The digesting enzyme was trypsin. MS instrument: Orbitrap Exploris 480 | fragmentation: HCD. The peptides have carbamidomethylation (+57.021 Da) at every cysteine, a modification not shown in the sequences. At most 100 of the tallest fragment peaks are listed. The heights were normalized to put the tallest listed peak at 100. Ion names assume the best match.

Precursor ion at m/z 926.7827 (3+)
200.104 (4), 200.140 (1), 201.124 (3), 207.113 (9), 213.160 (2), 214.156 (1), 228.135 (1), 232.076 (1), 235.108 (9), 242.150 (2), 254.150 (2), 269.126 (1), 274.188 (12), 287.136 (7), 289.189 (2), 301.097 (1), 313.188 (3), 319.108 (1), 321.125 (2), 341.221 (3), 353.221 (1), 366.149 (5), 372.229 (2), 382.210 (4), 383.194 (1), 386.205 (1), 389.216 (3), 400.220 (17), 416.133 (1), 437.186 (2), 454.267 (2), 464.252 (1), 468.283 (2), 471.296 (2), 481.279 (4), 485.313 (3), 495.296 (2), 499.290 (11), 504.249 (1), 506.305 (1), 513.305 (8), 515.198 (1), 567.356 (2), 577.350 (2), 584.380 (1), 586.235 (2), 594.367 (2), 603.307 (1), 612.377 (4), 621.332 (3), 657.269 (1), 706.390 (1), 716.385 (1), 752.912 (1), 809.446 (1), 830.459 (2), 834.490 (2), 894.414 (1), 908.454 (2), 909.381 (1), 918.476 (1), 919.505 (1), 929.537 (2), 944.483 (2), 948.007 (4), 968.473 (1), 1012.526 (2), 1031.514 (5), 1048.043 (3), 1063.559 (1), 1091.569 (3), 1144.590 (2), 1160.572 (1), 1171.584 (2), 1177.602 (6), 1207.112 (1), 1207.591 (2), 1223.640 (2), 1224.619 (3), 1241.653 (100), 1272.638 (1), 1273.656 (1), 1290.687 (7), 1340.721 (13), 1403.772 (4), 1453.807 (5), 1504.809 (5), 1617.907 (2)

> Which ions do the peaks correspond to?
{"506.305": "y4", "577.350": "y5 +A", "706.390": "y6 +E", "834.490": "y7 +K", "1063.559": "y9 +ND", "1177.602": "y10 +N", "1290.687": "y11 +I", "1403.772": "y12 +I", "1504.809": "y13 +T", "752.912": "y13++", "1617.907": "y14 +L", "809.446": "y14++", "919.505": "y16++ +GY", "948.007": "y17++ +G", "1012.526": "y18++ +E", "1048.043": "y19++ +A", "1091.569": "y20++ +S", "1171.584": "y21++ +C", "1207.112": "y22++ +A", "1272.638": "y23++ +M", "235.108": "b2 +AY", "366.149": "b3 +M", "437.186": "b4 +A", "1160.572": "y10-NH3", "1273.656": "y11-NH3", "207.113": "a2", "301.097": "internal ACS-H2O", "319.108": "internal ACS", "341.221": "internal IIN"}

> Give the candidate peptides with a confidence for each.
AYMACSAEGGYLTIINNDKEAAFLR (99%)
Probably co-isolated: ISAQLVPISNNLVDDVR, 2+, precursor 927.01. Ions: b2 201.124, y2 274.188, y3 389.216, b4 400.220, b5 513.305, b6 612.377, y8 944.483, y9 1031.514, y11 1241.653, y12 1340.721, y13 1453.807